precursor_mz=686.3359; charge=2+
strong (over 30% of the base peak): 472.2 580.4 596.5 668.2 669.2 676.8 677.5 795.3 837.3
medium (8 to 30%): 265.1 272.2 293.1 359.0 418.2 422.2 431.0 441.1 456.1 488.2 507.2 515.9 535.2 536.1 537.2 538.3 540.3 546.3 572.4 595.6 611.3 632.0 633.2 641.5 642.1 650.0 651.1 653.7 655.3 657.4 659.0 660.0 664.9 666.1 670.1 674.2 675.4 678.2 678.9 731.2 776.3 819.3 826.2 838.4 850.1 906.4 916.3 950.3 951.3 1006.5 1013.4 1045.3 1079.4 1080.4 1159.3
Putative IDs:
1) VINEGQGWESPR (prob. 99%)
Modified residues: none | Elemental formula: C59H90N18O20 | Intensity explained: 21% | Cleavages seen: 8 of 11 | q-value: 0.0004 | Neutral mass: 1370.657 Da
Explained peaks: 272.2 = y2, 359.0 = y3, 456.1 = b4, 488.2 = y4, 580.4 = y10++, 641.5 = b6, 674.2 = y5, 677.5 = precursor-H2O++, 731.2 = y6, 916.3 = y8, 1013.4 = b9, 1045.3 = y9, 1159.3 = y10

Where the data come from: The digest was prepared with trypsin. Frag. method: CID. Fragment masses are of low resolution, good to about 0.5 m/z.